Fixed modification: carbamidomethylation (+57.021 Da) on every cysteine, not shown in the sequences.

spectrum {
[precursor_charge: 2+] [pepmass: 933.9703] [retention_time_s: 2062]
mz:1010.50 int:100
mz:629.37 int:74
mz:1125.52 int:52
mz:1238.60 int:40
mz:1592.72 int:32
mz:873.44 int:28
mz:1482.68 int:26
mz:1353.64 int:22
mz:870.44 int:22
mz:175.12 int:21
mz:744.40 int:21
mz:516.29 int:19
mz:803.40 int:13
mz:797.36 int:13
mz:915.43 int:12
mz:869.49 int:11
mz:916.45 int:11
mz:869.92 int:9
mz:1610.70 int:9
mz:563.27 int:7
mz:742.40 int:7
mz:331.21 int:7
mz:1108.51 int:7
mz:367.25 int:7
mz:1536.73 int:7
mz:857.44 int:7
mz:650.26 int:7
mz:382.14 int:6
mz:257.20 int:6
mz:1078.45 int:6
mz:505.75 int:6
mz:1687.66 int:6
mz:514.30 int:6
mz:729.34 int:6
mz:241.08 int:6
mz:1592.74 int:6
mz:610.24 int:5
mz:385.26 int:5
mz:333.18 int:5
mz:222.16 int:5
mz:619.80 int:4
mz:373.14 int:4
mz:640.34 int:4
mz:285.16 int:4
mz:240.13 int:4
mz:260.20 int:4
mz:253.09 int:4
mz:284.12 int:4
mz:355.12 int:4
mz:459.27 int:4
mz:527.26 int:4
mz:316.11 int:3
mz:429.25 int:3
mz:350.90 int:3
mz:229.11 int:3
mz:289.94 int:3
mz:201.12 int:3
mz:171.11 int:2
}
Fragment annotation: internal IG (171.11), y1 (175.12), internal DH (253.09), b2 (257.20), internal QGV (285.16), y3 (331.21), internal QED-H2O (355.12), b3-H2O (367.25), internal QED (373.14), internal DHE (382.14), b3 (385.26), y4 (459.27), y9++ (505.75), b4 (514.30), y5 (516.29), y10++ (563.27), y11++ (619.80), y6 (629.37), b6 (742.40), y7 (744.40), b14++ (797.36), b7 (857.44), y15++ (869.92), y8 (873.44), y9 (1010.50), y10-NH3 (1108.51), y10 (1125.52), y11 (1238.60), y12 (1353.64), y13 (1482.68), b13 (1536.73), y14-H2O (1592.72)
Rank 1: KKQEDIDHEDIGQGVR (99%)
Precursor mass error: +1.5 ppm
Backbone bonds with an ion: 15 of 15
Observed mass: 1865.926 Da

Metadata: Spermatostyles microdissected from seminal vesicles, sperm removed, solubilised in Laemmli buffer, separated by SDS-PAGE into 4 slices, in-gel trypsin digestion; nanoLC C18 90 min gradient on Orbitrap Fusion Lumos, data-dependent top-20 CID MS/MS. Experimental condition: organism: Cuerna striata; material: spermatostyles (pooled from several males); extract: SDS-PAGE gel slice, in-gel tryptic digest; fraction: gel slice 3. Cleaved with trypsin. MS/MS acquired on Orbitrap Fusion Lumos.